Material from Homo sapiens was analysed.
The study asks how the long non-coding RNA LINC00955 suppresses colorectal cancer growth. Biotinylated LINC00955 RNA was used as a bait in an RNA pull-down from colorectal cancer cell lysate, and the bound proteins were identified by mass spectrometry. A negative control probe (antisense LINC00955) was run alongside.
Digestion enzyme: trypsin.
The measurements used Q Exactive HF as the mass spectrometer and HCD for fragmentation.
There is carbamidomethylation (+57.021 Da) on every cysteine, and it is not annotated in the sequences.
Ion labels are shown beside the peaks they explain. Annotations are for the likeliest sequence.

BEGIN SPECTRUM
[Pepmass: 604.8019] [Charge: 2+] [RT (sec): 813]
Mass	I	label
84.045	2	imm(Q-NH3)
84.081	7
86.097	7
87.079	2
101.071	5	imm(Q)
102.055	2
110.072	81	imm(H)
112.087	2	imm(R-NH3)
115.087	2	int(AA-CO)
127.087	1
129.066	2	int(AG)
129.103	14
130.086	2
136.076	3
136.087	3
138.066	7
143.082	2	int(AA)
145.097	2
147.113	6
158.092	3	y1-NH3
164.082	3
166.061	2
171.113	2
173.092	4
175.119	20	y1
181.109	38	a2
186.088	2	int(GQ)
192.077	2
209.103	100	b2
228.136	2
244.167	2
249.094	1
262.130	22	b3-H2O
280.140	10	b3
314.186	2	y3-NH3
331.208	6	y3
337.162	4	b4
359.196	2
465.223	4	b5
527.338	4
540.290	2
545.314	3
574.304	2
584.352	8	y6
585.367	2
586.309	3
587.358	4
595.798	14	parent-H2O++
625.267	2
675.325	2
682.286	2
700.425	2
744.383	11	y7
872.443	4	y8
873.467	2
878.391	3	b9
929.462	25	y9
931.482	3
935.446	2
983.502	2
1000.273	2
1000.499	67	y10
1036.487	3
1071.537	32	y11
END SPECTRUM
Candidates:
- HAAGQCGPVGVR (confidence 0.99)
PTMs: only the fixed ones | Molecular formula: C49H81N19O15S | Monoisotopic mass: 1207.5880 Da | Precursor error: +1.0 ppm | Protein's organism: Homo sapiens | Order not fixed by the main ion series: G7-V9, G10-V11